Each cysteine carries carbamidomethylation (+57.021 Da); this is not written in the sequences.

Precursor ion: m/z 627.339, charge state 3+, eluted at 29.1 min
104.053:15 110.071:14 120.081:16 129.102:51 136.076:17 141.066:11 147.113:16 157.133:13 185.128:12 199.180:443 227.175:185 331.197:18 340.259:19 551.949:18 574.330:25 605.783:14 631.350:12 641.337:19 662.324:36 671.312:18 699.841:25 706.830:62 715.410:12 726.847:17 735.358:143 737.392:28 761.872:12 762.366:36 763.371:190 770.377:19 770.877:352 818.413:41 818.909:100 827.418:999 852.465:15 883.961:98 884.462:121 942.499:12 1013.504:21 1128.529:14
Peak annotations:
  827.418 y_14++
  199.180 a_2
  770.877 y_13++
  227.175 b_2
  735.358 y_12++
  884.462 y_7
  818.909 y_14-NH3++
  883.961 y_15++
  129.102 y_1-H2O
  818.413 y_14-H2O++
  762.366 y_13-NH3++
  737.392 y_6
  699.841 y_11++
  574.330 y_5
  1013.504 y_8
  340.259 b_3
  551.949 y_14+++
  331.197 y_3
  136.076 imm(Y)
  726.847 y_12-NH3++
  120.081 imm(F)
  147.113 y_1
  1128.529 y_9
  157.133 int LA-CO
  185.128 int LA
  761.872 y_13-H2O++
Putative peptide: LILAANRDEFYSRPSK
Estimated confidence: very high
Also possible: n/a
Mods: none
Formula: C84H134N24O25
Calculated mass: 1878.9952 Da
Explained intensity: 86%
Backbone bonds with an ion: 12 of 15
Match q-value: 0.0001
Neutral mass: 1878.995 Da
Stretches of unproven order: N6-R7, S12-R13, P14-S15

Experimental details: Sample from Homo sapiens. Digestion was done with trypsin. Note that the data were acquired on Q Exactive with HCD fragmentation.